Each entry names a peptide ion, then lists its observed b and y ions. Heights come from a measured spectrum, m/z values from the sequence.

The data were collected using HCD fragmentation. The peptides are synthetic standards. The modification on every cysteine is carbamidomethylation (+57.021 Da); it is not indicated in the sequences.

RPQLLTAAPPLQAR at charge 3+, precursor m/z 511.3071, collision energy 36
175.119(18) "y1"
191.614(1) "b3²⁺"
246.156(2) "y2"
254.161(2) "b2"
292.679(22) "y5²⁺"
341.206(46) "y6²⁺"
355.221(6) "b6²⁺"
374.215(6) "y3"
382.220(9) "b3"
390.740(2) "b7²⁺"
487.299(11) "y4"
495.304(19) "b4"
584.352(89) "y5"
608.388(10) "b5"
681.404(100) "y6"
709.436(18) "b6"
780.473(45) "b7"
851.510(38) "b8"
924.526(4) "y9"

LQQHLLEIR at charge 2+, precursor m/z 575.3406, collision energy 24
175.119(40) "y1"
242.150(60) "b2"
288.203(100) "y2"
454.769(40) "y7²⁺"
518.799(20) "y8²⁺"
530.330(20) "y4"
620.352(20) "b5"
643.414(20) "y5"
780.473(60) "y6"
862.478(40) "b7"
908.531(80) "y7"

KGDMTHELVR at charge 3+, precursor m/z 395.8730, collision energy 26
175.119(16) "y1"
274.187(8) "y2"
301.151(2) "b3"
327.190(27) "y5²⁺"
335.652(6) "b6²⁺"
377.714(12) "y6²⁺"
387.271(27) "y3"
400.174(4) "b7²⁺"
432.191(2) "b4"
443.234(13) "y7²⁺"
500.748(11) "y8²⁺"
516.314(56) "y4"
529.258(100) "y9²⁺"
533.239(6) "b5"
653.373(22) "y5"
670.298(3) "b6"
754.421(11) "y6"
885.461(2) "y7"

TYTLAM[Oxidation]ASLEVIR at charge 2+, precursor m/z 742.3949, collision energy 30
175.119(13) "y1"
265.118(57) "b2"
288.203(12) "y2"
366.166(45) "b3"
387.271(12) "y3"
467.755(7) "y8²⁺"
479.250(5) "b4"
503.273(13) "y9²⁺"
516.314(15) "y4"
550.287(6) "b5"
559.816(5) "y10²⁺"
610.339(9) "y11²⁺"
629.398(17) "y5"
716.430(52) "y6"
787.467(73) "y7"
934.503(75) "y8"
1005.540(100) "y9"
1118.624(35) "y10"
1219.672(36) "y11"

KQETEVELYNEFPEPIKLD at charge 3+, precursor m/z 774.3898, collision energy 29
134.045(4) "y1"
247.129(16) "y2"
257.161(1) "b2"
293.184(7) "y5²⁺"
375.224(55) "y3"
386.203(4) "b3"
406.232(46) "y7²⁺"
422.706(6) "b7²⁺"
479.248(6) "b8²⁺"
479.766(16) "y8²⁺"
487.251(4) "b4"
488.308(2) "y4"
560.780(4) "b9²⁺"
585.361(79) "y5"
616.294(11) "b5"
617.801(6) "b10²⁺"
682.322(37) "b11²⁺"
714.403(8) "y6"
715.362(22) "b6"
811.456(100) "y7"
844.405(44) "b7"
957.489(54) "b8"
958.524(43) "y8"
973.973(1) "b16²⁺"
1087.567(7) "y9"
1120.552(23) "b9"
1201.610(9) "y10"
1234.595(8) "b10"
1363.638(16) "b11"
1364.673(11) "y11"
1510.706(4) "b12"

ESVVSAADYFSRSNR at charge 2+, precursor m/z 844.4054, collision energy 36
175.119(30) "y1"
217.082(27) "b2"
289.162(3) "y2"
316.150(31) "b3"
376.194(11) "y3"
415.219(5) "b4"
465.233(100) "y7²⁺"
522.747(5) "y8²⁺"
573.288(1) "b6"
593.784(7) "y10²⁺"
619.327(1) "y5"
637.300(11) "y11²⁺"
686.834(10) "y12²⁺"
736.368(6) "y13²⁺"
759.352(3) "b8"
766.395(1) "y6"
779.884(16) "y14²⁺"
929.459(13) "y7"
1044.486(4) "y8"
1115.523(4) "y9"
1186.560(3) "y10"
1273.592(8) "y11"
1312.617(4) "b12"
1372.660(3) "y12"
1513.692(3) "b14"

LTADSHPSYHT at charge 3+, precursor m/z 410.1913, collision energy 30
120.066(15) "y1"
215.139(25) "b2"
257.124(36) "y2"
302.640(9) "y5²⁺"
371.169(17) "y6²⁺"
414.685(24) "y7²⁺"
420.188(7) "y3"
472.199(18) "y8²⁺"
507.220(9) "y4"
507.717(58) "y9²⁺"
558.241(44) "y10²⁺"
604.273(100) "y5"
741.331(7) "y6"
828.363(7) "y7"
943.390(10) "y8"
1014.428(1) "y9"

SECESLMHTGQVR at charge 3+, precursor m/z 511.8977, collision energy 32
175.119(10) "y1"
217.082(46) "b2"
274.187(4) "y2"
349.191(26) "y6²⁺"
377.113(26) "b3"
402.246(3) "y3"
414.711(18) "y7²⁺"
459.267(27) "y4"
471.253(12) "y8²⁺"
514.769(46) "y9²⁺"
560.315(55) "y5"
579.290(30) "y10²⁺"
659.306(100) "y11²⁺"
697.374(58) "y6"
723.827(4) "y12²⁺"
828.414(30) "y7"
941.499(8) "y8"
1028.531(13) "y9"
1157.573(2) "y10"

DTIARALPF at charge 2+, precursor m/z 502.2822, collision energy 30
217.082(14) "b2"
263.139(100) "y2"
314.674(2) "b6²⁺"
376.223(1) "y3"
394.245(2) "y7²⁺"
419.743(2) "b8²⁺"
557.304(4) "b5"
603.361(3) "y5"
628.341(15) "b6"
674.398(25) "y6"
741.425(77) "b7"
787.482(22) "y7"

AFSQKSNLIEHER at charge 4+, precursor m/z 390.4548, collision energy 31
175.119(23) "y1"
219.113(11) "b2"
221.114(11) "y3²⁺"
285.635(4) "y4²⁺"
304.162(14) "y2"
342.177(8) "y5²⁺"
375.872(1) "y9³⁺"
398.719(5) "y6²⁺"
441.220(48) "y3"
447.569(12) "y11³⁺"
455.741(3) "y7²⁺"
496.592(2) "y12³⁺"
499.257(10) "y8²⁺"
563.304(31) "y9²⁺"
570.263(100) "y4"
670.849(4) "y11²⁺"
683.347(36) "y5"
796.431(7) "y6"
910.474(6) "y7"
997.506(13) "y8"
1125.601(1) "y9"